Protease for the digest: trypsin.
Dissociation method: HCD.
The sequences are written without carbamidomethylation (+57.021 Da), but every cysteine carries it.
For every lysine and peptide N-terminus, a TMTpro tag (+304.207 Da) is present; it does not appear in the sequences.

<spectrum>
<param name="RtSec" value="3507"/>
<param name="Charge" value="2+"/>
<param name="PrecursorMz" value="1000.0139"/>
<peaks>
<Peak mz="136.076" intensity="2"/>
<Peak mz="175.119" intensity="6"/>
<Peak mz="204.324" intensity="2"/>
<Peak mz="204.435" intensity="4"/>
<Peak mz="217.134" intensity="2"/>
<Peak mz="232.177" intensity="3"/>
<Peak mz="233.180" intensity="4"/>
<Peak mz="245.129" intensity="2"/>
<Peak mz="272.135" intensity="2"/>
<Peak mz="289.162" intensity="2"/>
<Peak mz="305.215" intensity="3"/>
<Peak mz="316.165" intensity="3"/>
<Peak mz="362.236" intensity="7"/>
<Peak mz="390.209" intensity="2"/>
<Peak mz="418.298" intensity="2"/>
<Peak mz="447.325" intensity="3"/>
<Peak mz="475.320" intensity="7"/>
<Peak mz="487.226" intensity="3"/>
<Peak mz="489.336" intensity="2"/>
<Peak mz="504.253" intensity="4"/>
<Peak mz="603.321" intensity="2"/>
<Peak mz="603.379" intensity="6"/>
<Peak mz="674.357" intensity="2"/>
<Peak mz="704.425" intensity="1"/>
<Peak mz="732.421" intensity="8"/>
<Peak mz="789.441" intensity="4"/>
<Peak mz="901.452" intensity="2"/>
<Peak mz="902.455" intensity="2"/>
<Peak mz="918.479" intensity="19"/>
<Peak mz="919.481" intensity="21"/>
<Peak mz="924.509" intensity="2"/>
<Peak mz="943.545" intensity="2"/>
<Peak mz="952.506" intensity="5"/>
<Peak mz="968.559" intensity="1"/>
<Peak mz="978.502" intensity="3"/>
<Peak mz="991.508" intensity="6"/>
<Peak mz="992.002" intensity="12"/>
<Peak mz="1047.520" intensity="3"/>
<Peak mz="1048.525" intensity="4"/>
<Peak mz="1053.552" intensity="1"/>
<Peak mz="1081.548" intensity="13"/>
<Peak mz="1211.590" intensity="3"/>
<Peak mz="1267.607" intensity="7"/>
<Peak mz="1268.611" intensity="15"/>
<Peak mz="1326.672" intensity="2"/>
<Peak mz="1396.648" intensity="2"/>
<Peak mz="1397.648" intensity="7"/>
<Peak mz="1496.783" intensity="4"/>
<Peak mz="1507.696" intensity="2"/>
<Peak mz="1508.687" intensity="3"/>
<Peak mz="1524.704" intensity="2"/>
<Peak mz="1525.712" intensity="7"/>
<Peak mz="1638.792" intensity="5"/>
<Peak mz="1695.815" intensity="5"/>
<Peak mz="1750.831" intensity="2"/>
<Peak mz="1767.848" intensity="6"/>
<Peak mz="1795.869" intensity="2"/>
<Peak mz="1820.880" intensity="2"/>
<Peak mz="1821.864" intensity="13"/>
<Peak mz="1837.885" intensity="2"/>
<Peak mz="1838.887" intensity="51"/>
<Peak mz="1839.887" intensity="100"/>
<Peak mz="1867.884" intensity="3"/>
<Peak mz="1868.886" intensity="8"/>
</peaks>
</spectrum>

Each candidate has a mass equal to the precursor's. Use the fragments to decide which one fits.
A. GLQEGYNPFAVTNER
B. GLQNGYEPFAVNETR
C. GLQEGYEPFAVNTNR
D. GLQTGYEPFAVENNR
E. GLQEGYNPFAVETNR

Result: C, GLQEGYEPFAVNTNR. b and y ions matched to peaks: 11 for A, 6 for B, 18 for C, 10 for D and 13 for E.

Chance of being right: 0.99
Assignments:
- 136.076: Imm-Y
- 175.119: y1
- 272.135: y2-NH3
- 289.162: y2
- 305.215: tag ion
- 316.165: int(PFA)
- 362.236: b1
- 390.209: y3
- 447.325: a2
- 475.320: b2
- 487.226: y4-NH3
- 504.253: y4
- 603.321: y5
- 603.379: b3
- 674.357: y6
- 704.425: a4
- 732.421: b4
- 789.441: b5
- 901.452: y8-NH3
- 902.455: y8-NH3 isotope
- 918.479: y8
- 919.481: y8 isotope
- 924.509: a6
- 952.506: b6
- 991.508: precursor-NH3(2+)
- 992.002: precursor-NH3(2+) isotope
- 1047.520: y9
- 1053.552: a7
- 1081.548: b7
- 1267.607: y11
- 1396.648: y12
- 1524.704: y13